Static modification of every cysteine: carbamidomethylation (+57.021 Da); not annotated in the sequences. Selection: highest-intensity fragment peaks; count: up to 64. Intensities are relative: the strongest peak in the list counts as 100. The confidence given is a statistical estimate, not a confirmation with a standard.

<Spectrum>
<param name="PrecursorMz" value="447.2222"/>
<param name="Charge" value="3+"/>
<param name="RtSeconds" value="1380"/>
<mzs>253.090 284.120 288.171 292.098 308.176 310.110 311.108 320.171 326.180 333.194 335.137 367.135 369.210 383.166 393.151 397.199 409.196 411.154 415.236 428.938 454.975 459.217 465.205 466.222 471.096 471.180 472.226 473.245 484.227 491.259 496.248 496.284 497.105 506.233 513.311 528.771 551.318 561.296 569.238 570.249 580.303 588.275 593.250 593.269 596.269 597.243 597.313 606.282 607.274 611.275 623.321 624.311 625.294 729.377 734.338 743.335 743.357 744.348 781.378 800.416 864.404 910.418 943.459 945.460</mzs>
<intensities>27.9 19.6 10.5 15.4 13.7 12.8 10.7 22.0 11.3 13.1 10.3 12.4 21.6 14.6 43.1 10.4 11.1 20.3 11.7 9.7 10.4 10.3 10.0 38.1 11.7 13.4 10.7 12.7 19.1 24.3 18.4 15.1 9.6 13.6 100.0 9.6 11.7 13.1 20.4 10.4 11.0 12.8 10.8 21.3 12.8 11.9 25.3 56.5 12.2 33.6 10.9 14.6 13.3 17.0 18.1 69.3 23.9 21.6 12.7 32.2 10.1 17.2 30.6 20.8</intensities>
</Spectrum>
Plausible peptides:
* PEGLSIHDGTWK	confident
Chemical formula: C60H90N16O19; Precursor mass error: -9.0 ppm; Matched intensity: 28%; Bonds covered: 7 of 11; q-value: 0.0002; Peptide ends: one end was not made by the enzyme; Residues whose order the peaks leave open: P1-G3, G9-T10, W11-K12
Fragment ions:
b3	284.120
int(HDG)	310.110
y2	333.194
a4	369.210
b4	397.199
b5-H2O	466.222
y8++	472.226
y4-H2O	473.245
b5	484.227
y4	491.259
y9++	528.771
y5-H2O	588.275
b6	597.313
y5	606.282
y6	743.357
y8	943.459

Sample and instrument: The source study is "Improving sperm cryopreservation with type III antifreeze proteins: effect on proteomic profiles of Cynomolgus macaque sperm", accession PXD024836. The sample: organism: Macaca fascicularis; material: sperm. Digestion of the proteins employed trypsin. Data were collected on timsTOF Pro.